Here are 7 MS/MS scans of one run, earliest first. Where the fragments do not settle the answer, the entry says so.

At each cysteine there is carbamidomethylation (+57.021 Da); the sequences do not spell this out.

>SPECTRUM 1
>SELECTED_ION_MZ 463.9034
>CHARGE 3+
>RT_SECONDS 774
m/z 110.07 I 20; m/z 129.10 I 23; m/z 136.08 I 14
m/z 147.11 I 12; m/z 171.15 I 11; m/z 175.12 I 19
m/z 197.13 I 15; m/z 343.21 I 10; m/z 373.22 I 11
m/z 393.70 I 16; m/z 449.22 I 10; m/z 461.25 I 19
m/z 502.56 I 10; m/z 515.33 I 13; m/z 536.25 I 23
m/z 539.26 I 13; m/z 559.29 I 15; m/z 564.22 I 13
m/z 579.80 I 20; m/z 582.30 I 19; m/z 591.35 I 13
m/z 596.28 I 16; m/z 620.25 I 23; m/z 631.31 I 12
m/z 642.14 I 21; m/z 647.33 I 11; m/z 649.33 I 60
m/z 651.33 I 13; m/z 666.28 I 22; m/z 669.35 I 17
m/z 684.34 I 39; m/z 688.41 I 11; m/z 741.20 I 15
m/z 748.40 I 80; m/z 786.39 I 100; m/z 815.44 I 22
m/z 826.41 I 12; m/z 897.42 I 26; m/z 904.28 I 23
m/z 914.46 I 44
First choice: VVNYQHLM[+31.9898]PTR
P(correct): 90%
Annotation: 175.12: y1, 373.22: y3, 536.25: y4, 649.33: y5, 786.39: y6, 393.70: y6^2+, 914.46: y7, 539.26: y8^2+, 596.28: y9^2+, 631.31: y5-18, 897.42: y7-17, 449.22: y7-17^2+, 171.15: a2, 110.07: H immonium, 136.08: Y immonium

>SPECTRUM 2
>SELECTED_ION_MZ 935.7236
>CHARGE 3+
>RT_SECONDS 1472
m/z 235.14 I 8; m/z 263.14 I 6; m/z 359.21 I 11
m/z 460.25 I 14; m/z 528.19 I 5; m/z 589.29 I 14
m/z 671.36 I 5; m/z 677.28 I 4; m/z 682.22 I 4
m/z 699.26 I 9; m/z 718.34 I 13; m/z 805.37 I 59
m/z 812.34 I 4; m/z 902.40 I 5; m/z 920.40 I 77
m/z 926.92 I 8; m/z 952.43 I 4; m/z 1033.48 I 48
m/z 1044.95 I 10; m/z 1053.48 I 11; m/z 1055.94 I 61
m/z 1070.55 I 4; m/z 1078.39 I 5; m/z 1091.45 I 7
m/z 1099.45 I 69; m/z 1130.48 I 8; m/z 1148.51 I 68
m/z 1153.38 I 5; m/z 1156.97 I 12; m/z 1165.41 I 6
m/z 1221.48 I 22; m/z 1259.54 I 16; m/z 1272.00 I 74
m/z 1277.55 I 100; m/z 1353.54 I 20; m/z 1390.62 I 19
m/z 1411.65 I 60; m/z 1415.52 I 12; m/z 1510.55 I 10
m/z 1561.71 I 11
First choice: VYTEDSPGDEEGNIEDLDSEETPSR with a sodium ion in place of a proton (+21.982 Da) (unlocalised)
P(correct): 90%
Annotation: 359.21: y3, 460.25: y4, 589.29: y5, 718.34: y6, 805.37: y7, 920.40: y8, 1033.48: y9, 1148.51: y10, 1277.55: y11, 1390.62: y12, 1561.71: y14, 1055.94: y19^2+, 1099.45: y20^2+, 1156.97: y21^2+, 1221.48: y22^2+, 1272.00: y23^2+, 1353.54: y24^2+, 263.14: b2, 1415.52: b13, 902.40: y8-18, 1259.54: y11-18, 677.28: b6-18, 235.14: a2

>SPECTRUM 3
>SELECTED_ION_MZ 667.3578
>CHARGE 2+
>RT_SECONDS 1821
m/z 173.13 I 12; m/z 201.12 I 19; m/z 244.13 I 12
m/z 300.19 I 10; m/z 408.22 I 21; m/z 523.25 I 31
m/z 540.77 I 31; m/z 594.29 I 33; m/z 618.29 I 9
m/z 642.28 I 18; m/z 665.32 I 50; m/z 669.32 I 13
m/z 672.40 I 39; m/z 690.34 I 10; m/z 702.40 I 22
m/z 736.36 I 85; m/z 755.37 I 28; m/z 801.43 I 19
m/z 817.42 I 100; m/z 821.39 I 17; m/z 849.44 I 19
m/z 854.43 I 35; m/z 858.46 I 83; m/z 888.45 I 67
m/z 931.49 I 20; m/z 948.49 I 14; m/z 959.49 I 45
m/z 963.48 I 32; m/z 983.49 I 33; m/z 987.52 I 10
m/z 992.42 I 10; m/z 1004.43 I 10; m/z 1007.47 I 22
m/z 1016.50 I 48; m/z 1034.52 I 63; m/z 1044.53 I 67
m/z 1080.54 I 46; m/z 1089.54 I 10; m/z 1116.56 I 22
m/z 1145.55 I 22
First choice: SLVANLAAAN[+0.9840]NFK
P(correct): 98%
Annotation: 408.22: y3, 523.25: y4, 594.29: y5, 665.32: y6, 736.36: y7, 849.44: y8, 963.48: y9, 1034.52: y10, 201.12: b2, 300.19: b3, 1116.56: y11-17, 173.13: a2

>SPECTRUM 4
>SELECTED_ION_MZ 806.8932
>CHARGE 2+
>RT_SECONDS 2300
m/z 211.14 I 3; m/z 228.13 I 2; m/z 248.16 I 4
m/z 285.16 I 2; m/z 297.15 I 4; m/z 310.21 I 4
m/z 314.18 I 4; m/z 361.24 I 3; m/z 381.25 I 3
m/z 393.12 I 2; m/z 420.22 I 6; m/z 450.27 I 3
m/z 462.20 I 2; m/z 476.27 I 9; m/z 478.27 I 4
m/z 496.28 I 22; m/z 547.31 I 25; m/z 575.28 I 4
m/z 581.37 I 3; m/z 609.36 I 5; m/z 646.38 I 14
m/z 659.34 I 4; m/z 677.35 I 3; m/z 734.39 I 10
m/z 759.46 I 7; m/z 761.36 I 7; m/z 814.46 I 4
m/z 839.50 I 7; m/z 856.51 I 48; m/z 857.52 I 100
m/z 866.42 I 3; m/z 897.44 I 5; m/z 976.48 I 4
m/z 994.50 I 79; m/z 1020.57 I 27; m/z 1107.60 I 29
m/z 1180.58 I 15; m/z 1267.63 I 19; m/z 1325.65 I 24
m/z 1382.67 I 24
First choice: VGSTSWPYGSGIWSK at M+1
P(correct): 99%
Annotation: 420.22: y3, 677.35: y6, 734.39: y7, 897.44: y8, 994.50: y9, 1180.58: y10, 1267.63: y11, 659.34: y6-18, 976.48: y9-18, 462.20: internal STSW, 575.28: internal PYGSGI

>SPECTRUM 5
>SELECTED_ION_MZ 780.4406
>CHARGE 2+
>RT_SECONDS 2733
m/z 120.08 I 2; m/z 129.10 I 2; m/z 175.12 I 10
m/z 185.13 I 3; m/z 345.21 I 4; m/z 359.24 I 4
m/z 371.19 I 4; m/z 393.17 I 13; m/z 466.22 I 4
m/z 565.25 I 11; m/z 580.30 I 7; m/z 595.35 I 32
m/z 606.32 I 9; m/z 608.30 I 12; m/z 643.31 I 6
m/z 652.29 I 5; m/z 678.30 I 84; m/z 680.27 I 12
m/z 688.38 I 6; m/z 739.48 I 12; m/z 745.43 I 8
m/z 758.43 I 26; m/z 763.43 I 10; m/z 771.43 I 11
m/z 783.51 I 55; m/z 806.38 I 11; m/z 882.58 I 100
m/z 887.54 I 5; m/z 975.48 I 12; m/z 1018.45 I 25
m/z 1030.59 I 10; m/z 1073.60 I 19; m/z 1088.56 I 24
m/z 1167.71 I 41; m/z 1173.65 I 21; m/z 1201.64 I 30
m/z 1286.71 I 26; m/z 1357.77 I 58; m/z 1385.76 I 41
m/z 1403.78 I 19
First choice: LAADVADVPTLIIAR with a sodium ion in place of a proton (+21.982 Da); the site is not settled
P(correct): 90%
Annotation: 175.12: y1, 359.24: y3, 783.51: y7, 882.58: y8, 1167.71: y11, 688.38: y13^2+, 185.13: b2, 393.17: b4, 678.30: b7, 975.48: b10, 1088.56: b11, 1201.64: b12, 1385.76: b14, 1286.71: y12-18, 1173.65: a12, 1357.77: a14, 771.43: p-18^2+

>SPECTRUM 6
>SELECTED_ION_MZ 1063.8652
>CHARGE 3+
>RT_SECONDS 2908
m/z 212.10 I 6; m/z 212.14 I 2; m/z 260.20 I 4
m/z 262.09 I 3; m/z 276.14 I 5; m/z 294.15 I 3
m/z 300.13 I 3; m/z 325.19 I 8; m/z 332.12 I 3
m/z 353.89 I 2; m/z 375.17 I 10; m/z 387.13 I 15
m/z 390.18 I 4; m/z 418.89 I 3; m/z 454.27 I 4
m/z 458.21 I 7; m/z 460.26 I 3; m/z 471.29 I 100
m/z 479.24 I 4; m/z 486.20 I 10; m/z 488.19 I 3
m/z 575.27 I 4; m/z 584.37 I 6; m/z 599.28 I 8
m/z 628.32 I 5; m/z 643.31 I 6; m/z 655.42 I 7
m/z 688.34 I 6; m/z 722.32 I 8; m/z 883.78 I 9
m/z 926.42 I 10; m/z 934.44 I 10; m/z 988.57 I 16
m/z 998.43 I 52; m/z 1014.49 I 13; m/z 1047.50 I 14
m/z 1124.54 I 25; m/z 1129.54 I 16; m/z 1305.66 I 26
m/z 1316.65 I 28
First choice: M[+15.9949]KNNAIVGNIGHFDNEIDMAGLYAIPNIK at M+1
P(correct): 75%
Alternative assignments: M[+15.9949]KNNAIVGNIGHFDN[+0.9840]EIDMAGLYAIPNIK - 10%; M[+15.9949]KNNAIVGN[+0.9840]IGHFDNEIDMAGLYAIPNIK - 5%
Annotation (best match): 260.20: y2, 471.29: y4, 584.37: y5, 655.42: y6, 988.57: y9, 1305.66: y12, 276.14: b2, 390.18: b3, 575.27: b5, 688.34: b6, 1129.54: b21^2+, 454.27: y4-17, 212.14: b2-64, 212.10: internal PN, 325.19: internal IPN

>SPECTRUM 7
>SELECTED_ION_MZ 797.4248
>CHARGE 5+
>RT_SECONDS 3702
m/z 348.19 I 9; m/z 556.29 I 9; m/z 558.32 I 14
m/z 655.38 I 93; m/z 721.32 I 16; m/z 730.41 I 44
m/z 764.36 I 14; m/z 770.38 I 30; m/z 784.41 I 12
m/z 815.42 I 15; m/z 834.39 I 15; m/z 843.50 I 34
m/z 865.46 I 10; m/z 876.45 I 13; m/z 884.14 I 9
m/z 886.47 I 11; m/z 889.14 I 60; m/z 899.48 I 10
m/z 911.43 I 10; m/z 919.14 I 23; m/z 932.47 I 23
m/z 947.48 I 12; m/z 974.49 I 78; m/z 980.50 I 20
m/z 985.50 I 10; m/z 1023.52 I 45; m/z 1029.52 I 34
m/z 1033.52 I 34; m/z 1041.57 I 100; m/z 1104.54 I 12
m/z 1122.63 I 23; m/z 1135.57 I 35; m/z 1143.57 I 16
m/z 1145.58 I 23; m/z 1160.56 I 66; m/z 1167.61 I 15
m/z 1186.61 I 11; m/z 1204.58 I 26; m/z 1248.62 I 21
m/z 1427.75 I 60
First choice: KPVYIEISCNIADLFHPSFVRPAVPFSIEPPLSNK at M+1
P(correct): 85%
Alternative assignments: KPVYIEISCN[+0.9840]IADLFHPSFVRPAVPFSIEPPLSNK - 5%
Annotation (best match): 348.19: y3, 558.32: y5, 655.38: y6, 784.41: y7, 1041.57: y19^2+, 865.46: y23^3+, 889.14: y24^3+, 730.41: b6, 843.50: b7, 1186.61: b10-18

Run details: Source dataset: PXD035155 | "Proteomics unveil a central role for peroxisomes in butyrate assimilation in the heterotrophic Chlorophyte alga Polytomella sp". The specimen is from Polytomella sp. SAG 198.80. Conditions of this sample: strain: SAG 198.80; material: cells; medium: HBP medium with butyrate (1 gC/L); time: exponential growth phase. Proteins were cut into peptides with trypsin. Which instrument? Q Exactive HF.